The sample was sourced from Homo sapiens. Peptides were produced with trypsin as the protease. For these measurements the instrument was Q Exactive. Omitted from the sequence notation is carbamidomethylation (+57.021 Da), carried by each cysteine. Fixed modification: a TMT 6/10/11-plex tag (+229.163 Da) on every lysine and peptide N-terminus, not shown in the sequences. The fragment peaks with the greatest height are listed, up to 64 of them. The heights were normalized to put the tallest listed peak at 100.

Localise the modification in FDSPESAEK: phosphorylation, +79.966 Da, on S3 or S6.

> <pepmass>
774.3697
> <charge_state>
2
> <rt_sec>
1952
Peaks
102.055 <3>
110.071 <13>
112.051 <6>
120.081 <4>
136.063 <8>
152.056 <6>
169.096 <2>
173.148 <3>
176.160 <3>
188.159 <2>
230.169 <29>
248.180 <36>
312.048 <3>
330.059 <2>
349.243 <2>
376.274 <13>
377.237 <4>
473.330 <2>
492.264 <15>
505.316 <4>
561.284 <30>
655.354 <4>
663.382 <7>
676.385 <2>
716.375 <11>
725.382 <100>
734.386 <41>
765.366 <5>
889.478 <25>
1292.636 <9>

S3 fits y4 at 663.382 and y6 at 889.478; the alternative, S6, fails to. S3 is the modified position, so the peptide reads FDS(+79.97)PESAEK.

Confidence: 99%
Ions assigned:
m/z 102.06: Imm-E
m/z 120.08: Imm-F
m/z 230.17: tag ion
m/z 349.24: a1
m/z 376.27: y1
m/z 377.24: b1
m/z 492.26: b2
m/z 505.32: y2
m/z 561.28: b3-H3PO4
m/z 663.38: y4
m/z 725.38: precursor-H3PO4++
m/z 765.37: precursor-H2O++
m/z 889.48: y6